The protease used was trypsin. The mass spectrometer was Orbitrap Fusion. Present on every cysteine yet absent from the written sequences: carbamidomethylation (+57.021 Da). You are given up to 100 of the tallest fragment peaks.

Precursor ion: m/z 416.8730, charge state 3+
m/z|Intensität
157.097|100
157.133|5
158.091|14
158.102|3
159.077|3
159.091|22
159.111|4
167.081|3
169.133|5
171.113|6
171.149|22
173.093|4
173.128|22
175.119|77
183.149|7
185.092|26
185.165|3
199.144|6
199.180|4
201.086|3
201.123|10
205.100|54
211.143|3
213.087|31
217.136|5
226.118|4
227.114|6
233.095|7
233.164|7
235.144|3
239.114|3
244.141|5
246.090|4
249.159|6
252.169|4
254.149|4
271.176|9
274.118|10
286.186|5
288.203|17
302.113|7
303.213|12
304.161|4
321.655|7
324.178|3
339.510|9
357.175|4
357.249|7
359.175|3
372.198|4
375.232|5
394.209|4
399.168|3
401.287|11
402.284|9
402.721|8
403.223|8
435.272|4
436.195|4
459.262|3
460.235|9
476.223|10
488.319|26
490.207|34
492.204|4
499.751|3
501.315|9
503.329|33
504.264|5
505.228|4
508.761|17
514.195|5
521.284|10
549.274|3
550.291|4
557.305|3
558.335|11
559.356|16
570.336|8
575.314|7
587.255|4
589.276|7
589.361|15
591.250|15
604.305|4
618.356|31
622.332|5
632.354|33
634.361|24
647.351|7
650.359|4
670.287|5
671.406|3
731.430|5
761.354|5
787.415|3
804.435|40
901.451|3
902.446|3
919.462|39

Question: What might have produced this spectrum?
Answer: TMPDWDTVKR - 99%

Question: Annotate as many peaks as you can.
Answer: 175.119 is y1+ | 205.100 is a2+ | 804.435 is y6+ | 919.462 is y7+ | 503.329 is y4+ | 618.356 is y5+ | 159.091 is W immonium | 508.761 is y8++ | 158.091 is y1-NH3+ | 303.213 is y2+ | 339.510 is y8+++ | 460.235 is y7++ | 402.284 is y3+ | 403.223 is y6++ isotope | 402.721 is y6++ | 233.095 is b2+ | 514.195 is internal PDWD | 286.186 is y2-NH3+ | 394.209 is y6-NH3++ | 252.169 is y4++ | 399.168 is internal PDW | 901.451 is y7-H2O+ | 787.415 is y6-NH3+ | 499.751 is y8-H2O++